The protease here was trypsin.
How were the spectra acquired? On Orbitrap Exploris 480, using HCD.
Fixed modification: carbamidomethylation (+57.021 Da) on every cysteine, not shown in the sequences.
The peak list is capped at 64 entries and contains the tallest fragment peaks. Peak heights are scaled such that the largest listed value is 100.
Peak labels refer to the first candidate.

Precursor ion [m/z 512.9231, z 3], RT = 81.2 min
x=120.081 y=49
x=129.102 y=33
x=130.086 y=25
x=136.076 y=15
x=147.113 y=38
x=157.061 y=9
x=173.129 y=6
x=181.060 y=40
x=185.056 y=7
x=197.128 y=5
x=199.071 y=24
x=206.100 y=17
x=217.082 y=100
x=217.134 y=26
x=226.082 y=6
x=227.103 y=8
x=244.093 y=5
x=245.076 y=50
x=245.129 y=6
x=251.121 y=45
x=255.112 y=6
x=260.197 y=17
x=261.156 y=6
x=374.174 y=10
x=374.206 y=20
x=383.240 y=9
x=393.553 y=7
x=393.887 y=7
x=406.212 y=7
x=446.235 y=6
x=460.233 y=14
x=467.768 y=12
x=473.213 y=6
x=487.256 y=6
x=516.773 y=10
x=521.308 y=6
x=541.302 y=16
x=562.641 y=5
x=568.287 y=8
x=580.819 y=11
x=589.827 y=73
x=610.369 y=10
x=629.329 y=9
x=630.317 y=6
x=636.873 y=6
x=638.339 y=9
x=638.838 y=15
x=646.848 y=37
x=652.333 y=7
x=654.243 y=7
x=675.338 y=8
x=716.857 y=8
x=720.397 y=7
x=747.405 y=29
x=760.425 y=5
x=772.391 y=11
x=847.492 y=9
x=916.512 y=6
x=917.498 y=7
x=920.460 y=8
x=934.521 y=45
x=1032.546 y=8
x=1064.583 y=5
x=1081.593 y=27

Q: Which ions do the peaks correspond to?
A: y1 at 147.113 | y2 at 260.197 | y6 at 847.492 | y7 at 934.521 | y7++ at 467.768 | y8 at 1081.593 | y8++ at 541.302 | y9++ at 589.827 | y9+++ at 393.553 | y10++ at 646.848 | b2 at 245.076 | y1-H2O at 129.102 | y1-NH3 at 130.086 | y7-H2O at 916.512 | y7-NH3 at 917.498 | y9-H2O++ at 580.819 | y10-NH3++ at 638.339 | a2 at 217.082 | internal-PF-CO at 217.134 | internal-EN-H2O at 226.082 | internal-EN at 244.093 | internal-PF at 245.129 | internal-PFSFRH at 772.391 | F immonium at 120.081 | y9+++ M+1 at 393.887

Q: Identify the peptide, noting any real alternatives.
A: DENPFSFRHFLK
ID confidence: confident